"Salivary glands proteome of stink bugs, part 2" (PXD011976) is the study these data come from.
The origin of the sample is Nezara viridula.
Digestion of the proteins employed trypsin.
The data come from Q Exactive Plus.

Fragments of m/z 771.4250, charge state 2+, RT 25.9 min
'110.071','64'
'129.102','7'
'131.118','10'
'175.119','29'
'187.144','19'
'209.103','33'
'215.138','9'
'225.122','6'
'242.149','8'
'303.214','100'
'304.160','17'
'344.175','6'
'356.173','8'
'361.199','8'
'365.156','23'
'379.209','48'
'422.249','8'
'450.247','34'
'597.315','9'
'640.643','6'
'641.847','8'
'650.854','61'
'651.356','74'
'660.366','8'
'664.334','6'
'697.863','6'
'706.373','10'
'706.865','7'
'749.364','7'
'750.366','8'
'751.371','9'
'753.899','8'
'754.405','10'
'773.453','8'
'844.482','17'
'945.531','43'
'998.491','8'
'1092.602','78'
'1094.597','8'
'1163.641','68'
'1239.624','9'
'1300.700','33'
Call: LQHAFTAIELDKR - almost certain
Mods: none | Formula: C69H112N20O20 | Monoisotopic mass: 1540.8362 Da | Precursor error: -0.5 ppm | Share of listed intensity explained: 82% | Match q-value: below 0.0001 | Species: Nezara viridula | Residues the ladder does not order: L1-Q2, E9-D11
Peaks accounted for:
* 110.071 = H immonium
* 175.119 = y1
* 209.103 = int. HA
* 225.122 = b2-NH3
* 242.149 = b2
* 303.214 = y2
* 356.173 = int. HAF
* 361.199 = b3-H2O
* 379.209 = b3
* 422.249 = a4
* 450.247 = b4
* 597.315 = b5
* 641.847 = y11-H2O++
* 650.854 = y11++
* 651.356 = y11++ M+1
* 660.366 = y5
* 706.373 = y12-NH3++
* 773.453 = y6
* 844.482 = y7
* 945.531 = y8
* 1092.602 = y9
* 1163.641 = y10
* 1239.624 = b11
* 1300.700 = y11